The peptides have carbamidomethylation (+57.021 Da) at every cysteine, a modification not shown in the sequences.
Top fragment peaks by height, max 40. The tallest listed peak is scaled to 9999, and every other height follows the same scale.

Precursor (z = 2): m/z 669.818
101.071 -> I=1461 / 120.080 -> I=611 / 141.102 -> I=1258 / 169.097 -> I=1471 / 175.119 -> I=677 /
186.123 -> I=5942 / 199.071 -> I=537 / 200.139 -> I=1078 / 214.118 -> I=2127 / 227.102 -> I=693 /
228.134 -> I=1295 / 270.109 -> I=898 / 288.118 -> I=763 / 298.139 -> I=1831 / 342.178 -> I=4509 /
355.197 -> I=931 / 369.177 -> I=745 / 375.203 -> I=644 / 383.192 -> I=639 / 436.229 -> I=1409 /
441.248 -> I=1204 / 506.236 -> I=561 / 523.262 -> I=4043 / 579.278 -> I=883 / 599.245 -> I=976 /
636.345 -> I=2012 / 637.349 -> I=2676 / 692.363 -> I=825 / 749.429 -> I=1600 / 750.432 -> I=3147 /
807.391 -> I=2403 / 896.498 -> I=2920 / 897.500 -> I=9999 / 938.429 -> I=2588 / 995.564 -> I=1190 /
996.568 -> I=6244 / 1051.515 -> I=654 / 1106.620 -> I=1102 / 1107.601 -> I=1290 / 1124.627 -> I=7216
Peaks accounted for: 579.278 y5 | 692.363 y6 | 807.391 y7 | 938.429 y8 | 1051.515 y9 | 288.118 b3 | 199.071 b2-H2O | 270.109 b3-H2O | 383.192 b4-H2O
Potential peptides:
  ESALMDISDMVK [90%]
PTMs: none; Elemental formula: C55H95N13O21S2; Bond coverage: 5 of 11; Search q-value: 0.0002; Observed mass: 1337.621 Da; Stretches of unproven order: E1-A3, S8-K12

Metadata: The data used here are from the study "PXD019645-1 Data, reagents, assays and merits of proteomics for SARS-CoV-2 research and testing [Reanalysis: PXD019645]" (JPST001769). The data also served to build spectral libraries for DIA and PRM assays of SARS-CoV-2 proteins. Enzyme: trypsin. MS/MS acquired on Orbitrap Fusion Lumos.